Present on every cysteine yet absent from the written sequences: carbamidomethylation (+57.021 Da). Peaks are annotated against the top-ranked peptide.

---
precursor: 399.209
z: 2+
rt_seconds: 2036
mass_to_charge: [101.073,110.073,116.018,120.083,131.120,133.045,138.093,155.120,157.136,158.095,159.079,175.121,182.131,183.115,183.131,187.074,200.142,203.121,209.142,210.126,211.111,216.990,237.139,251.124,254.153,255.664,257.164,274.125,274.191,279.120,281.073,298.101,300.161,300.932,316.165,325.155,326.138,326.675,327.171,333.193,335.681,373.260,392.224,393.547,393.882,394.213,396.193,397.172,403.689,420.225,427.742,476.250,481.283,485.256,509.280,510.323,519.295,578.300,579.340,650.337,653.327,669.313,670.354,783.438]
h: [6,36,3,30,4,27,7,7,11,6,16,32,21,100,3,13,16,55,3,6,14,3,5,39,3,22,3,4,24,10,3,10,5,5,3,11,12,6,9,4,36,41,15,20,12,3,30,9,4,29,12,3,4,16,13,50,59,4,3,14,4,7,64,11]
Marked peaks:
imm. F 120.08
y1-NH3 158.10
y1 175.12
a2 251.12
b2 279.12
y3-NH3 316.17
y3 333.19
y4 420.23
y5 519.30
y6 650.34
Candidate: FMVSTGR
ID confidence: confident
Modified residues: none; Share of listed intensity explained: 21%; Bond coverage: 5 of 6
Looks chimeric with: QVDAICHVVR (3+, m/z 399.55): y2 274.19, y3 373.26, y4 510.32, y5 670.35, y6 783.44

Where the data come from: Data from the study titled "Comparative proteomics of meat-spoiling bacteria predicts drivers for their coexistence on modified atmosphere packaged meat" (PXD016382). Conditions of this sample: material: bacterial cells; medium: meat simulation medium; time: exponential growth phase. The protein sample was treated with trypsin for digestion. The instrument was Q Exactive HF-X, and the fragmentation method was HCD.